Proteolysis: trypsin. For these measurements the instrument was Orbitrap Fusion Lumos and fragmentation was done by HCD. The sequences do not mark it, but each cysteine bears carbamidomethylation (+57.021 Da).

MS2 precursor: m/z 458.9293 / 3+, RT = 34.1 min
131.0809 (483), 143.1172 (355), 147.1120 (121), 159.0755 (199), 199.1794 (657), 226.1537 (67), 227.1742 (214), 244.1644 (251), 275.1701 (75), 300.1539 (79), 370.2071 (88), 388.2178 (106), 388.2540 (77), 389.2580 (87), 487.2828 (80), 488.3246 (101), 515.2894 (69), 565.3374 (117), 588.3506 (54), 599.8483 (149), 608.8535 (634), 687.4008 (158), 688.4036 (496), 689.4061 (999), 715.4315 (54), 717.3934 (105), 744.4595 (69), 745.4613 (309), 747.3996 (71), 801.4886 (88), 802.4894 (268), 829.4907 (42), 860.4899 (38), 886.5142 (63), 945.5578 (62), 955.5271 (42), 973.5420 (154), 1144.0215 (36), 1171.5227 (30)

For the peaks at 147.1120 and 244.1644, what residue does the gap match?
The difference is 97.0524, which corresponds to proline (P), residue mass 97.0528.

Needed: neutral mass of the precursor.
It comes to 1373.766 Da, via (m/z − 1.00728) × 3.

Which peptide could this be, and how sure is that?
SASIRIPYVGSPK, 0.99

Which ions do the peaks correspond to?
| m/z | ion |
|---|---|
| 608.8535 | y11²⁺ |
| 131.0809 | a2 |
| 244.1644 | y2 |
| 159.0755 | b2 |
| 599.8483 | y11-H2O²⁺ |
| 147.1120 | y1 |
| 565.3374 | y10²⁺ |
| 388.2178 | y4 |
| 370.2071 | y4-H2O |
| 487.2828 | y5 |
| 747.3996 | y7 |
| 515.2894 | b5 |
| 226.1537 | y2-H2O |
| 860.4899 | y8 |

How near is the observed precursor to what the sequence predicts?
Against the calculated m/z of 458.9295, the error is -0.5 ppm.

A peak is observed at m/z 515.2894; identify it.
You are looking at b5 at m/z 515.2894, which corresponds to the first 5 residues (SASIR), charge 1+.

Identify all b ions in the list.
b2 and b5.

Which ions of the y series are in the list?
y1, y2, y4, y5, y7, y8, y10 and y11.